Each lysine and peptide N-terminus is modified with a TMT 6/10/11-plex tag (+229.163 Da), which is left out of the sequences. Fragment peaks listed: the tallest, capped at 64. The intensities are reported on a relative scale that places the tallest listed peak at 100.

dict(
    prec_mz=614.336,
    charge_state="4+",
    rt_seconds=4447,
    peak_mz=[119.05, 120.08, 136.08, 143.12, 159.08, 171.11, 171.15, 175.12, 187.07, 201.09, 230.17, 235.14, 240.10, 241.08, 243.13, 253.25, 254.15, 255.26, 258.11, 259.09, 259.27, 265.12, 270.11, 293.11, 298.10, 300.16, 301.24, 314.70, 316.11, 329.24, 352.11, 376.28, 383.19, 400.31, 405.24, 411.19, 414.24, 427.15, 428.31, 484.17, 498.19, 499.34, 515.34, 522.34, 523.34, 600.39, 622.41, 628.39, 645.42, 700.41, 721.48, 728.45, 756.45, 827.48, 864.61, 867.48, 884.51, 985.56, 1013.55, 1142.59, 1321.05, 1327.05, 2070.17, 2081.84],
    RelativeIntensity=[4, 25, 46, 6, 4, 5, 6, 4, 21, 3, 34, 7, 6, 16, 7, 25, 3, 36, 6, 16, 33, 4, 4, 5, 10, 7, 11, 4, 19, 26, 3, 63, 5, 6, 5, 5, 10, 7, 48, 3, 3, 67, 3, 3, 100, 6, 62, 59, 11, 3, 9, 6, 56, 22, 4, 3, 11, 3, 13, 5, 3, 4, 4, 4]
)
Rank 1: VVAEQAGEEEGLEYVVFK
Reliability: 0.99
Calculated mass: 2453.3096 Da; Precursor neutral mass: 2453.315 Da
Fragment annotation:
* 120.08 = immonium F
* 136.08 = immonium Y
* 143.12 = internal VA-CO
* 159.08 = internal GE-CO
* 171.11 = internal VA
* 187.07 = internal GE
* 201.09 = internal AE
* 230.17 = tag ion
* 240.10 = internal EQ-H2O
* 241.08 = internal EE-H2O
* 243.13 = internal LE
* 258.11 = internal EQ
* 259.09 = internal EE
* 265.12 = internal EY-CO
* 293.11 = internal EY
* 298.10 = internal GEE-H2O
* 300.16 = internal VAE
* 301.24 = a1
* 316.11 = internal GEE
* 329.24 = b1
* 376.28 = y1
* 400.31 = a2
* 428.31 = b2
* 499.34 = b3
* 523.34 = y2
* 600.39 = a4
* 622.41 = y3
* 628.39 = b4
* 721.48 = y4
* 728.45 = a5
* 756.45 = b5
* 827.48 = b6
* 867.48 = b7-NH3
* 884.51 = b7
* 1013.55 = b8
* 1142.59 = b9

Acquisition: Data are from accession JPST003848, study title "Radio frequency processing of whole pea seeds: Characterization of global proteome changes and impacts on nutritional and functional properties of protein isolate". The biological source of the sample is Lathyrus oleraceus subsp. oleraceus. Sample details: material: seed protein isolate. Proteolysis: trypsin. MS used: Q Exactive.